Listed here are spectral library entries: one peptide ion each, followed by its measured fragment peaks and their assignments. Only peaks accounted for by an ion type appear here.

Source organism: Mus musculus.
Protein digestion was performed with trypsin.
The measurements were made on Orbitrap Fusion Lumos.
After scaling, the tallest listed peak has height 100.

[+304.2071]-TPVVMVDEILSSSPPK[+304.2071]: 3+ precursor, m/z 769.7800
102.0553 | 10.0 imm E
104.0532 | 49.1 imm M
157.0983 | 8.7 internal-SP-CO
185.0928 | 9.5 internal-SP
215.1029 | 8.9 internal-VD
245.0787 | 11.5 internal-DE
274.6938 | 9.9 y2²⁺
305.2141 | 8.6 intact tag
323.2189 | 13.8 y3²⁺
344.1452 | 6.9 internal-VDE
346.1443 | 14.2 internal-MVD
406.2662 | 22.3 b1
451.3231 | 36.8 y1
475.3222 | 12.3 a2
548.3741 | 50.3 y2
602.3892 | 36.5 b3
645.4304 | 56.8 y3
701.4538 | 100.0 b4
832.4962 | 51.7 b5
906.5352 | 5.6 y6
931.5640 | 10.0 b6
1175.6381 | 18.8 b8
Assignment confidence: 99%

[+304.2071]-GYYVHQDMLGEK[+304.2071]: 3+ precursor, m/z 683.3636
101.0713 | 4.2 imm Q
104.0531 | 4.8 imm M
110.0717 | 100.0 imm H
136.0763 | 13.4 imm Y
237.1373 | 2.7 internal-VH
244.0942 | 5.8 internal-QD
266.1255 | 7.2 internal-HQ
305.2159 | 8.5 intact tag
362.2379 | 6.6 b1
375.1344 | 3.6 internal-QDM
381.1532 | 12.6 internal-HQD
451.3235 | 17.2 y1
462.7509 | 9.5 b5²⁺
480.2203 | 2.6 internal-VHQD
497.3072 | 5.4 a2
525.3018 | 29.0 b2
526.7803 | 7.0 b6²⁺
575.7817 | 6.4 b7-NH3²⁺
580.3676 | 6.7 y2
584.2941 | 46.9 b7²⁺
637.3873 | 36.9 y3
649.8140 | 2.6 b8²⁺
660.3710 | 15.2 a3
688.3653 | 70.2 b3
750.4718 | 14.8 y4
759.4408 | 16.2 a4
787.4339 | 70.1 b4
881.5118 | 7.7 y5
924.4926 | 5.9 b5
996.5425 | 8.9 y6
1107.5643 | 3.3 y7-NH3
1124.5990 | 4.1 y7
1167.5787 | 2.5 b7
Assignment confidence: 99%